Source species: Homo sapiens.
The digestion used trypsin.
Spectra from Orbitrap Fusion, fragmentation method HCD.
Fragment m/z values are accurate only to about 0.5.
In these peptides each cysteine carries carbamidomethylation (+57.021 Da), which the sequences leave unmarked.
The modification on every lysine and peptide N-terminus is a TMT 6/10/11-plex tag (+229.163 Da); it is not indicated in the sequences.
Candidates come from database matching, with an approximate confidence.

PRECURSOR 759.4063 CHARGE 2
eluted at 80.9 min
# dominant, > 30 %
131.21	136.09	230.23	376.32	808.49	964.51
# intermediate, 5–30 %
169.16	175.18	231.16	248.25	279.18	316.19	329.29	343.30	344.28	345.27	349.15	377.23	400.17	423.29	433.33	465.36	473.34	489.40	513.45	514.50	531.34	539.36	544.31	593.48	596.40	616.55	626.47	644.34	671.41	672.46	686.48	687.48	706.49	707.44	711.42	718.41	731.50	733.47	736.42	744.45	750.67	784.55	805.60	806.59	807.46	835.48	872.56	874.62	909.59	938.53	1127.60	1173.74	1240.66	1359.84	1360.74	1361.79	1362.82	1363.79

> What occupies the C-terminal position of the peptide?
K, that is, lysine.

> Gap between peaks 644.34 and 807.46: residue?
Subtraction gives 163.12, which matches the residue mass of tyrosine (Y) (163.06).

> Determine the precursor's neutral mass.
From (m/z − 1.00728) × 2 we get 1516.798 Da.

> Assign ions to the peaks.
m/z 376.32: y1
m/z 433.33: y2
m/z 711.42: y4
m/z 874.62: y5
m/z 1173.74: y8
m/z 345.27: b1
m/z 531.34: b3
m/z 644.34: b4
m/z 807.46: b5
m/z 938.53: b6
m/z 750.67: precursor-H2O^2+
m/z 136.09: imm. Y
m/z 377.23: y1 13C

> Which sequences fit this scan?
DGELYMFGK
Confidence: 99%

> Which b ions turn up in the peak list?
b1, b3, b4, b5 and b6.

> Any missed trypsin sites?
None were missed.

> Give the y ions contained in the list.
y1, y2, y4, y5 and y8.